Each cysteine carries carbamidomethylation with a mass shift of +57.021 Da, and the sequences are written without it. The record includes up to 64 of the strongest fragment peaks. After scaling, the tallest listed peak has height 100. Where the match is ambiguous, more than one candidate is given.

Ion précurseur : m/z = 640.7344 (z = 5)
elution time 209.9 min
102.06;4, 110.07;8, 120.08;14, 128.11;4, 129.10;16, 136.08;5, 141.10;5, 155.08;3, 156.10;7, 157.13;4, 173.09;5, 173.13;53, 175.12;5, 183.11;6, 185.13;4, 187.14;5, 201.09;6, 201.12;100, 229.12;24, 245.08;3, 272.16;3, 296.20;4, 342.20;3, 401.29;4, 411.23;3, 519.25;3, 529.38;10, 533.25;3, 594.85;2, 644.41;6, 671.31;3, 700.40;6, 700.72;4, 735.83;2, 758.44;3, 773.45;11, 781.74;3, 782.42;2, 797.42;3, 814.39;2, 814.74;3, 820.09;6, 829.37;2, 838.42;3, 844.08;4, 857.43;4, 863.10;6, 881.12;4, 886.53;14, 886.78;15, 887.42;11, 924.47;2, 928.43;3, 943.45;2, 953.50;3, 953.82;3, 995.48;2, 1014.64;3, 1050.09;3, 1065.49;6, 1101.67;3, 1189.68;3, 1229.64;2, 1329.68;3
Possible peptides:
#1 DIISIAEDEDLRVHFEESSKLEDLLRK	very strong, 99%
Mods: none
Chemical formula: C139H227N37O49
Matched intensity: 65%
Taxon: Homo sapiens
Interpreted peaks:
102.06;4 [Imm-E], 110.07;8 [Imm-H], 120.08;14 [Imm-F], 128.11;4 [?], 129.10;16 [y1-H2O], 136.08;5 [?], 141.10;5 [?], 155.08;3 [?], 156.10;7 [?], 157.13;4 [internal IA-CO], 173.09;5 [internal AE-CO], 173.13;53 [?], 175.12;5 [?], 183.11;6 [?], 185.13;4 [internal IA], 187.14;5 [?], 201.09;6 [internal AE], 201.12;100 [a2], 229.12;24 [b2], 245.08;3 [internal ED], 272.16;3 [internal SIA], 296.20;4 [?], 342.20;3 [b3], 401.29;4 [?], 411.23;3 [b4-H2O], 519.25;3 [?], 529.38;10 [y4], 533.25;3 [?], 594.85;2 [y10++], 644.41;6 [y5], 671.31;3 [?], 700.40;6 [y17+++], 700.72;4 [?], 735.83;2 [?], 758.44;3 [?], 773.45;11 [y6], 781.74;3 [y19+++], 782.42;2 [?], 797.42;3 [y13++], 814.39;2 [?], 814.74;3 [?], 820.09;6 [y20+++], 829.37;2 [?], 838.42;3 [?], 844.08;4 [?], 857.43;4 [b8], 863.10;6 [y21+++], 881.12;4 [?], 886.53;14 [y7], 886.78;15 [y22+++], 887.42;11 [?], 924.47;2 [y23+++], 928.43;3 [?], 943.45;2 [?], 953.50;3 [y24+++], 953.82;3 [?], 995.48;2 [?], 1014.64;3 [y8], 1050.09;3 [y17++], 1065.49;6 [?], 1101.67;3 [y9], 1189.68;3 [?], 1229.64;2 [y20++], 1329.68;3 [y22++]

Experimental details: Origin (species): Homo sapiens. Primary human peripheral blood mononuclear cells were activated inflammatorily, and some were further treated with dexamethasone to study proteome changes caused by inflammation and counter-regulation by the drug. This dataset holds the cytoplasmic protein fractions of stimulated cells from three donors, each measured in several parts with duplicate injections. Conditions of this sample: material: peripheral blood mononuclear cells; treatment: inflammatory stimulation; extract: cytoplasmic protein fraction; method: Q Exactive, shotgun LC-MS/MS. Digestion enzyme: trypsin. The method of fragmentation was HCD.